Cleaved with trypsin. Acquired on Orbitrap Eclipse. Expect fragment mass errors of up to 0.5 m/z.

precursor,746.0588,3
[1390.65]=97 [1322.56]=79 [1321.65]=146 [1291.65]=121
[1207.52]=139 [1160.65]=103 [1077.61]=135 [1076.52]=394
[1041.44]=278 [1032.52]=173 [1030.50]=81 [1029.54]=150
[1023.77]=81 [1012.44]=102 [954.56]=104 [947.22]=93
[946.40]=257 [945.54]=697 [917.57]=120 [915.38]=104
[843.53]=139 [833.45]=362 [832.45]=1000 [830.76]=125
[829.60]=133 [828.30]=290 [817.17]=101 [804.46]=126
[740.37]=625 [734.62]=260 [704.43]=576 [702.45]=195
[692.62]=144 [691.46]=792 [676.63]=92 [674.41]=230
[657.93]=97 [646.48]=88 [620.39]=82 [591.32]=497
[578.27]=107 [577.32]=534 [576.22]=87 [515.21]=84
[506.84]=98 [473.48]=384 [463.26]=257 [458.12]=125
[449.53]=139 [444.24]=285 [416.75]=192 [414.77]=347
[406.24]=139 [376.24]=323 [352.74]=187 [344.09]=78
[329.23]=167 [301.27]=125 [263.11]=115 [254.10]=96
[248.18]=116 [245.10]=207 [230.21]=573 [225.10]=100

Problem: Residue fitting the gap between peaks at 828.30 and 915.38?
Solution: The gap is 87.08, which matches serine (S), residue mass 87.03.

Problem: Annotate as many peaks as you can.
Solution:
mz,ion
301.27,a1+
329.23,b1+
344.09,y7+++
376.24,y1+
414.77,y5++
444.24,b2+
463.26,y2+
473.48,b6++
515.21,y7++
577.32,y3+
578.27,y3+ iso1
591.32,b3+
646.48,y9++
691.46,y4+
692.62,y4+ iso1
704.43,b4+
740.37,precursor-H2O+++
804.46,a5+
828.30,y5+
832.45,b5+
833.45,b5+ iso1
915.38,y6+
917.57,a6+
945.54,b6+
946.40,b6+ iso1
954.56,y14++
1012.44,y7-NH3+
1029.54,y7+
1030.50,y7+ iso1
1076.52,b7+
1077.61,b7+ iso1
1160.65,y8+
1207.52,b8+
1291.65,y9+
1321.65,b9+
1322.56,b9+ iso1
1390.65,b10-H2O+

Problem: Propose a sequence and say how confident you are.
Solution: (+229.16)-VDFLQLMMNSHNNSK(+229.16) (secure, 99%)

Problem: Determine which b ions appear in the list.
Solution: b1, b2, b3, b4, b5, b6, b7, b8 and b9.